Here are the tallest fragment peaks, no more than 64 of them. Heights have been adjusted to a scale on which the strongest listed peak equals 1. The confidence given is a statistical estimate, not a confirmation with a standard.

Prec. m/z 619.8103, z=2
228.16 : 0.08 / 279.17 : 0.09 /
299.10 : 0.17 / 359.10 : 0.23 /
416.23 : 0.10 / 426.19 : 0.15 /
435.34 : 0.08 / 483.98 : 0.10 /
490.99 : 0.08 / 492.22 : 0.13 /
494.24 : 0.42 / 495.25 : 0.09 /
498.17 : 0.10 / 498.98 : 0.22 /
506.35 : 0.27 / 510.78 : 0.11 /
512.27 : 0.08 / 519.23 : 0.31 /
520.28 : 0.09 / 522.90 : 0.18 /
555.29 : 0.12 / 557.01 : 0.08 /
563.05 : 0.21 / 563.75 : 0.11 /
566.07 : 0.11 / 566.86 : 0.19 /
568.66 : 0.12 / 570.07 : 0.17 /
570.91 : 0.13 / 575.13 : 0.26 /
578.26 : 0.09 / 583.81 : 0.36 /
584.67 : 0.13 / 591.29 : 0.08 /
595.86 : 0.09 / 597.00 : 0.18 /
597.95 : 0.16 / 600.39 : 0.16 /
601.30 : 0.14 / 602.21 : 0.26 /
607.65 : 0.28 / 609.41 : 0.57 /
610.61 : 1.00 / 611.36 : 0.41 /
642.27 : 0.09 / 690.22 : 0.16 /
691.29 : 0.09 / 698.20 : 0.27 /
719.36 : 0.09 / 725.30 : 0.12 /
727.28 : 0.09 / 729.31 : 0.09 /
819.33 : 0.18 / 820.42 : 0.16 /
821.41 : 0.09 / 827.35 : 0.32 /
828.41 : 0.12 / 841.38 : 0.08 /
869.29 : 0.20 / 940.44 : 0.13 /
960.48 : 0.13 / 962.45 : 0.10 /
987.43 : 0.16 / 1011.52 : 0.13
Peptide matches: {"INALEAEDHAR": "98%"}
Mass error: +0.8 ppm | Intensity explained: 23% | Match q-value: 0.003 | From protein: NUA/TPR/MLP1-2-like domain-containing protein (CHLRE_11g468356v5, A0A2K3D847) | Position in protein: 1322-1332 | Species: Chlamydomonas reinhardtii | Neutral mass: 1237.606 Da | Stretches of unproven order: I1-N2, A6-E7, D8-R11
Fragment matches:
228.16: b2
299.10: b3
498.17: y4
506.35: y9^2
610.61: precursor-18^2
698.20: y6
827.35: y7
828.41: y7 isotope
940.44: y8
1011.52: y9

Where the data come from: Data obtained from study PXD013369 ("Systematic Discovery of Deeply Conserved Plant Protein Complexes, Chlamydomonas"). Taxonomy: Chlamydomonas reinhardtii. Recorded for this sample: run type: fraction series; strain: UTEX 2337 (cell wall-less); material: whole cells; extract: nuclear extract (CelLytic PN kit); method: size exclusion fractionation (BioSep-SEC-s4000), Orbitrap Fusion; fraction: 14. Proteins were cut into peptides with trypsin. Fragment tolerance: 0.5 m/z.